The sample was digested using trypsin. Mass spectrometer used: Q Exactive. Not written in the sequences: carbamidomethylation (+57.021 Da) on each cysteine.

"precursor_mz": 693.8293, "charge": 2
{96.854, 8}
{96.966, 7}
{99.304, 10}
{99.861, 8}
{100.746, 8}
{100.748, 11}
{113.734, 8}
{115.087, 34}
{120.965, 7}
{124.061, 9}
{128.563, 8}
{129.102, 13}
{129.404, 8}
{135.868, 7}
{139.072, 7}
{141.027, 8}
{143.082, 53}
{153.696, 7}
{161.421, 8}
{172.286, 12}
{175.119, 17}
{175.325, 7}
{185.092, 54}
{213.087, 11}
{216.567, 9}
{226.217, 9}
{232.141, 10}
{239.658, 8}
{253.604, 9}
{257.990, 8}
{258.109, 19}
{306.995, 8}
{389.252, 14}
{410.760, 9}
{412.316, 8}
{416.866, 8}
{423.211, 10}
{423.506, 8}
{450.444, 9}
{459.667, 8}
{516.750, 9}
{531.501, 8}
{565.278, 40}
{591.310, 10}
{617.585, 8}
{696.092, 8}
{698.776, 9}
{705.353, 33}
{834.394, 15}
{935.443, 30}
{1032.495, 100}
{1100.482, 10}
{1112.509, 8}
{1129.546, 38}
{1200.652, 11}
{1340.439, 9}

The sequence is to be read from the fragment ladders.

Precursor: m/z 693.8293; charge: 2+; neutral mass: 1385.644 Da.

Here is the y series, read from the C-terminus and starting from water plus a proton (19.018):
y1 175.119: +156.101 = R
y3 389.252: +214.133 = perhaps L/I + T (order unknown)
y5 591.310: +202.058 = perhaps A + M, or D + S (order unknown)
y6 705.353: +114.043 = N
y7 834.394: +129.041 = E
y8 935.443: +101.049 = T
y9 1032.495: +97.052 = P
y10 1129.546: +97.051 = P
Spacing between the final y ion and MH+: 257.11 = perhaps A + W, or E + Q (order unknown)

Series: b; read from: N-terminus; start: a proton (1.007):
b2 143.082: +142.075 = perhaps A + A
b3 258.109: +115.027 = D

Result: {142.075}DPPTEN{202.058}{214.133}R, incomplete where a mass is shown.

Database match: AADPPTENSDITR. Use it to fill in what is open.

The gap of 142.075 is AA, calculated 142.074.
The gap of 202.058 is SD, calculated 202.059.
The gap of 214.133 is IT, calculated 214.132.
Whole peptide: calculated 1385.642 Da, measured 1385.644.

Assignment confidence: secure, 99%
Ions assigned: y1 175.12; y3 389.25; y5 591.31; y6 705.35; y7 834.39; y8 935.44; y9 1032.50; y9++ 516.75; y10 1129.55; y10++ 565.28; b2 143.08; b3 258.11; a2 115.09; int(DP-CO) 185.09; int(DP) 213.09